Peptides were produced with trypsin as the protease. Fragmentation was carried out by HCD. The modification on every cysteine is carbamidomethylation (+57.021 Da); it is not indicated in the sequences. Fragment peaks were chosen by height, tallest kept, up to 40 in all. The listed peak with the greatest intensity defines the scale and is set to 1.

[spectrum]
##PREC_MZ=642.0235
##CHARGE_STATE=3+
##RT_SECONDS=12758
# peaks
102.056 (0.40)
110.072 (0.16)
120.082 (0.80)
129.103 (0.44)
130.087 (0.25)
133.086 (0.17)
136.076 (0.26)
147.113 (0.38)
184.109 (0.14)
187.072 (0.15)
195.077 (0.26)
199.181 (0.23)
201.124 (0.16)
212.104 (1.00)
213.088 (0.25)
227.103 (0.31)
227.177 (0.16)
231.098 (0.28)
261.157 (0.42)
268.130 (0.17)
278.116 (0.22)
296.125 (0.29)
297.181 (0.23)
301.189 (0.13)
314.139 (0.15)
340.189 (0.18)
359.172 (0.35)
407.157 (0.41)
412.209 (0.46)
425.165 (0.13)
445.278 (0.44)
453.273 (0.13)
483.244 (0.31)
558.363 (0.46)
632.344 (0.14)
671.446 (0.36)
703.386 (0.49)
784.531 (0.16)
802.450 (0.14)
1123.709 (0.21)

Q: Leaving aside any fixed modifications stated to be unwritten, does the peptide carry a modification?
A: Yes, the peptide bears cyclisation to pyroglutamate on the N-terminus.

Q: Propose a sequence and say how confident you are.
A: [Gln->pyro-Glu]-QTTEPNFPEILLIAINK, secure

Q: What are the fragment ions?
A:
- y1, 147.113
- y2, 261.157
- y4, 445.278
- y5, 558.363
- y6, 671.446
- y7, 784.531
- y10, 1123.709
- b2, 213.088
- b3, 314.139
- y1-H2O, 129.103
- y1-NH3, 130.087
- b2-H2O, 195.077
- b3-H2O, 296.125
- b4-H2O, 425.165
- int PEI, 340.189
- int PNF, 359.172
- int PEIL, 453.273
- immonium E, 102.056
- immonium F, 120.082

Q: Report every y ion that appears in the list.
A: y1, y2, y4, y5, y6, y7 and y10.